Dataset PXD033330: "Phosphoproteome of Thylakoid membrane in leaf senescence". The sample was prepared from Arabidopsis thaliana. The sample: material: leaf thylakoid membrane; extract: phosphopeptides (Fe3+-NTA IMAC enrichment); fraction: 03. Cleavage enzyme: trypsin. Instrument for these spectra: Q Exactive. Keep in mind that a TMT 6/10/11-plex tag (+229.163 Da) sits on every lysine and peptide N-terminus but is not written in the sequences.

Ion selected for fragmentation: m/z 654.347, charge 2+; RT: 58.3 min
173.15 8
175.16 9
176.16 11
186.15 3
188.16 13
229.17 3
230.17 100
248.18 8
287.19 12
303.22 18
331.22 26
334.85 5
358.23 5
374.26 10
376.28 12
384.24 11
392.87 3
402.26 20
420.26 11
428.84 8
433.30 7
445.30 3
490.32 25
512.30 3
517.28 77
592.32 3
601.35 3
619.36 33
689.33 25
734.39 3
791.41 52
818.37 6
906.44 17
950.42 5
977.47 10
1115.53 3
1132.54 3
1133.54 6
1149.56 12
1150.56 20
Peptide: TADGDEGGK (99%)
PTMs: only the fixed ones
Elemental formula: C48[13C]8H92N12[15N]2O21
Calculated monoisotopic mass: 1306.6771 Da
Share of listed intensity explained: 74%
Bond coverage: 8 of 8
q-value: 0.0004
Observed mass: 1306.679 Da
Residues the ladder does not order: none
Annotation: 230.17 -> whole tag; 517.28 -> b3; 791.41 -> y6; 619.36 -> y4; 331.22 -> b1; 490.32 -> y3; 689.33 -> b5; 402.26 -> b2; 303.22 -> a1; 906.44 -> y7; 376.28 -> y1; 384.24 -> b2-H2O; 374.26 -> a2; 977.47 -> y8; 433.30 -> y2; 818.37 -> b6; 734.39 -> y5; 601.35 -> y4-H2O